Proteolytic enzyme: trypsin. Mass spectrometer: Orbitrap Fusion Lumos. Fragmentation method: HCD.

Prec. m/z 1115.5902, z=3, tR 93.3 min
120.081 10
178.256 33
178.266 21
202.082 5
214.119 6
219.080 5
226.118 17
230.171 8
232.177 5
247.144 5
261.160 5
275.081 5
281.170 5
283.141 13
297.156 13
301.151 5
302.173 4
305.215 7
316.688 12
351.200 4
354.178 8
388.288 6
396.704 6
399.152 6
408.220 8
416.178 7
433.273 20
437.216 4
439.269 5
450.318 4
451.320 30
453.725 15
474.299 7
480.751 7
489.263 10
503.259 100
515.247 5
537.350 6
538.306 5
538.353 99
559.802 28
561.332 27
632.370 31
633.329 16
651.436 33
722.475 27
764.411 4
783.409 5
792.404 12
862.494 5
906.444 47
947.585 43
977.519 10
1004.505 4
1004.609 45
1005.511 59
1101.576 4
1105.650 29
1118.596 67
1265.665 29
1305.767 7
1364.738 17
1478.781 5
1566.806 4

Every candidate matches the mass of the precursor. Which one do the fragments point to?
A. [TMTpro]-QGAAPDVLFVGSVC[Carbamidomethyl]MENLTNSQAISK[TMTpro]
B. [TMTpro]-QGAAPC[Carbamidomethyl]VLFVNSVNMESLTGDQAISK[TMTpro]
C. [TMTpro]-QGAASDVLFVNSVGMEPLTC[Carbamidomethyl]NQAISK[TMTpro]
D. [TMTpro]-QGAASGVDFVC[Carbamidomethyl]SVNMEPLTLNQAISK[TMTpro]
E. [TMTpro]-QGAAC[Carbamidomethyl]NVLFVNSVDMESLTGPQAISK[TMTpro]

E
Totals of matched b and y ions: 7 for A, 8 for B, 7 for C, 7 for D and 19 for E.

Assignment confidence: firm, 99%
Peaks accounted for: 451.320 y_1, 538.353 y_2, 651.436 y_3, 722.475 y_4, 947.585 y_6, 474.299 y_6^2, 1004.609 y_7, 1105.650 y_8, 1305.767 y_10, 433.273 b_1, 561.332 b_3, 632.370 b_4, 792.404 b_5, 906.444 b_6, 1005.511 b_7, 1118.596 b_8, 1265.665 b_9, 1364.738 b_10, 1478.781 b_11, 1101.576 b_8-NH3, 764.411 a_5, 977.519 a_7, 202.082 NS internal, 214.119 NV internal, 226.118 PQ internal, 247.144 FV internal, 261.160 LF internal, 275.081 C[Carbamidomethyl]N internal, 283.141 GPQ internal, 297.156 PQA internal, 301.151 VNS internal, 302.173 SLT internal, 354.178 GPQA internal, 416.178 NSVD internal, 120.081 imm. F, 305.215 whole tag